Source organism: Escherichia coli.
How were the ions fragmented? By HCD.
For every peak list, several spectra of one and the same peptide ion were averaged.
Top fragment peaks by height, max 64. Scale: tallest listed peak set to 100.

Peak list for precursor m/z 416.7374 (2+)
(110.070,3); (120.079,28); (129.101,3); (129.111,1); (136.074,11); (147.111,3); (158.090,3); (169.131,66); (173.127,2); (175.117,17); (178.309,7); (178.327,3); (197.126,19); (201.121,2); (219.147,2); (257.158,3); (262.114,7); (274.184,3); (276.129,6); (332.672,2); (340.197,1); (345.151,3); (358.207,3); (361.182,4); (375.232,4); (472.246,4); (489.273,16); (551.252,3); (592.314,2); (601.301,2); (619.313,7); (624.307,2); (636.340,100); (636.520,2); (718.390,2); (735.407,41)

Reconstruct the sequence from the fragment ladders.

The precursor sits at m/z 416.7374 with charge 2+, so the neutral mass is 831.460 Da.

y series | from C-terminus | start H2O + H+ (19.018):
y1 175.117: +156.099 = R
y2 274.184: +99.067 = V
y3 375.232: +101.048 = T
y4 489.273: +114.041 = N
y5 636.340: +147.067 = F
y6 735.407: +99.067 = V
Delta (MH+ - last y): 97.06 = P

This spectrum was matched to PVFNTVR, which has a computed mass of 831.460 Da.

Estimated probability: 99%
Assigned peaks: {"y1": 175.117, "y2": 274.184, "y3": 375.232, "y4": 489.273, "y5": 636.340, "y6": 735.407, "b2": 197.126, "y1-17": 158.090, "y2-17": 257.158, "y3-17": 358.207, "y4-17": 472.246, "y5-17": 619.313, "a2": 169.131, "TV-28 internal": 173.127, "TV internal": 201.121, "FN internal": 262.114, "VFN internal": 361.182, "imm. F": 120.079, "imm. R": 129.111}